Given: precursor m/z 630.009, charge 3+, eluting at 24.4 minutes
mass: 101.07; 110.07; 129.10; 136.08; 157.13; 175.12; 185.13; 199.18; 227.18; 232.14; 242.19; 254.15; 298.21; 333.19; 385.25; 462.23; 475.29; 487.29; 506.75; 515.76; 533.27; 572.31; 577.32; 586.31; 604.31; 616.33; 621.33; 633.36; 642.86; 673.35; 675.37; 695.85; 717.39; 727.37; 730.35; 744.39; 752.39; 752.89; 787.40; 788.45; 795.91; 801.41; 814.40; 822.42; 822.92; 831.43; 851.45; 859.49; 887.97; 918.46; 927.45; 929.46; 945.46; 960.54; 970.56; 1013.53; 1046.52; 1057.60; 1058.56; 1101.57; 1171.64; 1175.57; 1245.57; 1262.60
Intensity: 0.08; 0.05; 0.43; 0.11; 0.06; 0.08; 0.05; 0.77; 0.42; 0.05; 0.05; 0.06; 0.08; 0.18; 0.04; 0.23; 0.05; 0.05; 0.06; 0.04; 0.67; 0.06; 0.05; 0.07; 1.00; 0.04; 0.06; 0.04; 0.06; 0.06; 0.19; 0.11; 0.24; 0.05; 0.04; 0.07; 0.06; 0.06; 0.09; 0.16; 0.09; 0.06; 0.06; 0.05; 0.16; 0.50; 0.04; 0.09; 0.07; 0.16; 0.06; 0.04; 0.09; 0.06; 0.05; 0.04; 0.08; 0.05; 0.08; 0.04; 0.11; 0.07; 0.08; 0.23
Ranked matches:
#1 LLASLKSEQSNLAAETGR 99%
Calculated mass: 1887.0062 Da; Cleavages seen: 17 of 17; Protein: Dihydroorotate dehydrogenase (quinone) (pyrD, B2UNA2); Organism: Akkermansia muciniphila
Fragment assignments: 101.07 imm(Q), 157.13 internal LA-CO, 175.12 y1, 185.13 internal LA, 199.18 a2, 227.18 b2, 232.14 y2, 242.19 internal LK, 298.21 b3, 333.19 y3, 385.25 b4, 462.23 y4, 533.27 y5, 577.32 b11-H2O^2, 586.31 b11^2, 604.31 y6, 642.86 b12^2, 695.85 y13^2, 717.39 y7, 752.39 y14^2, 752.89 y14^2 iso1, 787.40 y15-NH3^2, 795.91 y15^2, 814.40 y8-NH3, 822.42 y16-H2O^2, 822.92 y16-NH3^2, 831.43 y8, 887.97 y17^2, 918.46 y9, 970.56 b9, 1046.52 y10, 1171.64 b11, 1175.57 y11, 1245.57 y12-NH3, 1262.60 y12
Looks chimeric with: KSDLQTQQTALAELQSK (3+), giving 475.29 y4, 572.31 b5, 673.35 b6, 675.37 y6, 788.45 y7, 801.41 b7, 859.49 y8, 960.54 y9

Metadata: Source organism: Akkermansia muciniphila ATCC BAA-835. Sample details: strain: MucT (ATCC BAA-835); material: cells; medium: basal medium; treatment: vehicle control; time: 12 h. Protein cleavage by trypsin. Measured on Orbitrap Exploris 480 (HCD).